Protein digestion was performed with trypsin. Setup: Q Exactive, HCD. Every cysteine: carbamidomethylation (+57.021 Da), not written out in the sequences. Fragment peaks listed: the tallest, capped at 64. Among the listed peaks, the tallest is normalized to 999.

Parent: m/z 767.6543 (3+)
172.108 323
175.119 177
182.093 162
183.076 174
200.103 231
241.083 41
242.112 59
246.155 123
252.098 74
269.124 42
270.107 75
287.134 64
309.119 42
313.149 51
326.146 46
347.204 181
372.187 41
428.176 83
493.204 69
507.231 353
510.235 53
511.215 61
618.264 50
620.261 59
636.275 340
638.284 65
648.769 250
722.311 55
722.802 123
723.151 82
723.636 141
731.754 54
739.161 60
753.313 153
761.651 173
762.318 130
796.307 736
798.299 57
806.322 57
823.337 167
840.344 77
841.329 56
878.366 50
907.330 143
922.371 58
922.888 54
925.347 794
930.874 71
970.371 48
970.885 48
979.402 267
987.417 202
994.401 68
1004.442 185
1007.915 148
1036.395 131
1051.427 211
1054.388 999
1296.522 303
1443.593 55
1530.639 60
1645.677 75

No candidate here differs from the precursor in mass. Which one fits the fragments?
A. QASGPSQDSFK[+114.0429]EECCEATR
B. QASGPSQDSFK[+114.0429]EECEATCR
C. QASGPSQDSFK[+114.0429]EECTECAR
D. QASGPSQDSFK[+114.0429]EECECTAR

Selected: D, QASGPSQDSFK[+114.0429]EECECTAR.

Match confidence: 99%
Peaks accounted for:
172.108: a2+
175.119: y1+
182.093: b2-H2O+
183.076: b2-NH3+
200.103: b2+
242.112: internal-SGP
246.155: y2+
269.124: b3-H2O+
270.107: b3-NH3+
287.134: b3+
313.149: internal-PSQ
326.146: b4-H2O+
347.204: y3+
372.187: internal-K[+114.0429]E
428.176: internal-PSQD
507.231: y4+
510.235: b6-H2O+
511.215: b6-NH3+
618.264: y5-H2O+
636.275: y5+
638.284: b7-H2O+
648.769: y9++
722.311: y10++
753.313: b8-H2O+
761.651: parent-H2O+++
796.307: y6+
823.337: y12++
840.344: b9-H2O+
841.329: b9-NH3+
878.366: y13-H2O++
907.330: y7-H2O+
922.371: y14-NH3++
925.347: y7+
930.874: y14++
970.885: y15-NH3++
979.402: y15++
987.417: b10-H2O+
1007.915: y16++
1036.395: y8-H2O+
1051.427: y17++
1054.388: y8+
1296.522: y9+
1443.593: y10+
1530.639: y11+
1645.677: y12+